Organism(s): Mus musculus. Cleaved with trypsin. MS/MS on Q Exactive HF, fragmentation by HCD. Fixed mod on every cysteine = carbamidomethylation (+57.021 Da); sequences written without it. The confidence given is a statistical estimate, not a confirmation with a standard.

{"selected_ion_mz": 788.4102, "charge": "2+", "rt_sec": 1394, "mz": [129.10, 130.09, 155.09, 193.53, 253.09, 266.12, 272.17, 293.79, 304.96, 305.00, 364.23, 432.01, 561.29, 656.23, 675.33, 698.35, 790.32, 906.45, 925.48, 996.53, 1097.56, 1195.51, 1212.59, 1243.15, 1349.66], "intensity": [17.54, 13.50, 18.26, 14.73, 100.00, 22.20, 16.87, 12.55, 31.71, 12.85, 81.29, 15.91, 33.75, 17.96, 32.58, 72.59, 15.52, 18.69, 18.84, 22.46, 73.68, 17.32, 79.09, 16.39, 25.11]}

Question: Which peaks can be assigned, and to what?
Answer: y2 at 272.17; y5 at 561.29; y6 at 698.35; y8 at 925.48; y9 at 996.53; y10 at 1097.56; y11 at 1212.59; y12 at 1349.66; y12^2+ at 675.33; b3 at 364.23; internal HD at 253.09

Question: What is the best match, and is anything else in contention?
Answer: LIHDTANIHTSTPR
Conf.: very high
Other contenders: none found

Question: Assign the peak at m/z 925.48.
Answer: m/z 925.48 is assigned as y8, that is, the last 8 residues (NIHTSTPR), charge 1+.